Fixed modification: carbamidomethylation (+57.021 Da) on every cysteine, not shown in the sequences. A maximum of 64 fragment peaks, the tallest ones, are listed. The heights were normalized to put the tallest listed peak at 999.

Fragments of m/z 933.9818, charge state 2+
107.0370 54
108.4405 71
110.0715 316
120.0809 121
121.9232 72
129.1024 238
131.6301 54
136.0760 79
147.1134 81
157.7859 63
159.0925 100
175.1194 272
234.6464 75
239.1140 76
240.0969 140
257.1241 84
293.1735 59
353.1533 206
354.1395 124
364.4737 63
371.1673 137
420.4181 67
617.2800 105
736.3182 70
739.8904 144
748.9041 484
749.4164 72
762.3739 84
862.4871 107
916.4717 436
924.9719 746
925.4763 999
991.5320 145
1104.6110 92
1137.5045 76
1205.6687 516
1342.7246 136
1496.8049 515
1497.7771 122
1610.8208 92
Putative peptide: QQNPGHTLEAGWFLLR (firm)
Molecular formula: C85H127N25O23 | Calculated mass: 1865.9537 Da | Share of listed intensity explained: 74% | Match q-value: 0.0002
Annotation: 110.07 = immonium H, 120.08 = immonium F, 159.09 = immonium W, 175.12 = y1+, 239.11 = b2-H2O+, 240.10 = b2-NH3+, 257.12 = b2+, 353.15 = b3-H2O+, 354.14 = b3-NH3+, 371.17 = b3+, 739.89 = y13-H2O++, 748.90 = y13++, 862.49 = y7+, 924.97 = precursor-H2O++, 925.48 = precursor-NH3++, 991.53 = y8+, 1104.61 = y9+, 1205.67 = y10+, 1342.72 = y11+, 1496.80 = y13+, 1610.82 = y14+

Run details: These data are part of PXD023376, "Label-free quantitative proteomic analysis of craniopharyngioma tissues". Sample: Homo sapiens. The sample: material: tumor tissue; clinical group: adamantinomatous craniopharyngioma. Protein cleavage by trypsin. Tandem mass spectra were obtained on Q Exactive Plus by means of HCD fragmentation.